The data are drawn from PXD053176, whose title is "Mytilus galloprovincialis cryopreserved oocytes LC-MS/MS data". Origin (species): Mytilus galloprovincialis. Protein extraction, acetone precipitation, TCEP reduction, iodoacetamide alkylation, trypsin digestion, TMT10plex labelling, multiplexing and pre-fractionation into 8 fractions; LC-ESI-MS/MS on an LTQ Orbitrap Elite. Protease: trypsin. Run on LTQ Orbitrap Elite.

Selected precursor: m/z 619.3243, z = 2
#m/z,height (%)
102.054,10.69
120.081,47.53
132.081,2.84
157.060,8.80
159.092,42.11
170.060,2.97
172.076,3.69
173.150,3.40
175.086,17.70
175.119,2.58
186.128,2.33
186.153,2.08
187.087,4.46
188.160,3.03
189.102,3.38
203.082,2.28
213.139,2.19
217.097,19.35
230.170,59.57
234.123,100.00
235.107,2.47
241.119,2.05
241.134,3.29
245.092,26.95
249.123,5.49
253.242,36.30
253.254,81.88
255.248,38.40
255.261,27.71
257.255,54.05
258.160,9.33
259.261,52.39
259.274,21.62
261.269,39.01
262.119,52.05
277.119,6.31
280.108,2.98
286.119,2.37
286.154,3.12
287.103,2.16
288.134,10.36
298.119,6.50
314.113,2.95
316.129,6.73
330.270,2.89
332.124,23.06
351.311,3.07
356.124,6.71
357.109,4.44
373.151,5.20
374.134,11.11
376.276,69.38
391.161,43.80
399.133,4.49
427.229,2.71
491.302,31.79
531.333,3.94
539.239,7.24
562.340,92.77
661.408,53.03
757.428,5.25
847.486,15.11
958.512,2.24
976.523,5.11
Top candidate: NFEWVADK[TMT6plex] (confidence 0.99)
Chemical formula: C55[13C]4H85N12[15N]O16
Intensity explained: 58%
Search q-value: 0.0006
From protein: Phosphoribosylaminoimidazole carboxylase / phosphoribosylaminoimidazole-succinocarboxamide synthase (MGAL_10B064041, A0A8B6DDU4)
Position in protein: 250-257
Protein's organism: Mytilus galloprovincialis
Order not fixed by the main ion series: N1-F2
Fragment assignments: 102.054 imm(E) | 120.081 imm(F) | 159.092 imm(W) | 230.170 cleaved tag | 234.123 a_2 | 245.092 b_2-NH3 | 249.123 int(FE-CO) | 258.160 int(WV-CO) | 262.119 b_2 | 277.119 int(FE) | 286.154 int(WV) | 288.134 int(EW-CO) | 298.119 int(EW-H2O) | 316.129 int(EW) | 373.151 b_3-H2O | 374.134 b_3-NH3 | 376.276 y_1 | 391.161 b_3 | 491.302 y_2 | 562.340 y_3 | 661.408 y_4 | 847.486 y_5 | 958.512 y_6-H2O | 976.523 y_6